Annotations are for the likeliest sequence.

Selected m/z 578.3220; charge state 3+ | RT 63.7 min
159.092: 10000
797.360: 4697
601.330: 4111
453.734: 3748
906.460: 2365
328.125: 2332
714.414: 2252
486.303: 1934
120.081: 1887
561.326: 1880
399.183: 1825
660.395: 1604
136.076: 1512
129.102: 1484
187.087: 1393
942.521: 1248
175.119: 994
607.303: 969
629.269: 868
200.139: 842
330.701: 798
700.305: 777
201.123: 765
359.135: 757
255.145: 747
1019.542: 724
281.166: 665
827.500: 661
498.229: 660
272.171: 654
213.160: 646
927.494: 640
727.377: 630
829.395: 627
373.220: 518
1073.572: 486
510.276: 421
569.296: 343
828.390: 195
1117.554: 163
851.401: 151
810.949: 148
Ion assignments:
ion	m/z
y1	175.119
y2-NH3	255.145
y2	272.171
b5^2	281.166
b6^2	330.701
y3	373.220
b8^2	453.734
y4	486.303
b9^2	510.276
b5	561.326
y5	601.330
b6	660.395
y6	714.414
y7	827.500
b8	906.460
y8	942.521
b9	1019.542
y9	1073.572
ID: HRPAVVMDLIDLTPR
Probability correct: 99%
PTMs: none
Elemental formula: C76H129N23O21S
Share of listed intensity explained: 43%
Protein match: Histone-lysine N-methyltransferase, H3 lysine-36 specific (Nsd1, O88491)
Location: 2348-2362
Taxon: Mus musculus

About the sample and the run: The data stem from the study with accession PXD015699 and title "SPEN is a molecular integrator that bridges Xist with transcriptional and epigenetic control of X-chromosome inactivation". Source species: Mus musculus. Conditions of this sample: material: nuclear extract; extract: GFP-trap immunoprecipitate. Cleavage enzyme: trypsin. Acquired on Q Exactive HF-X with HCD.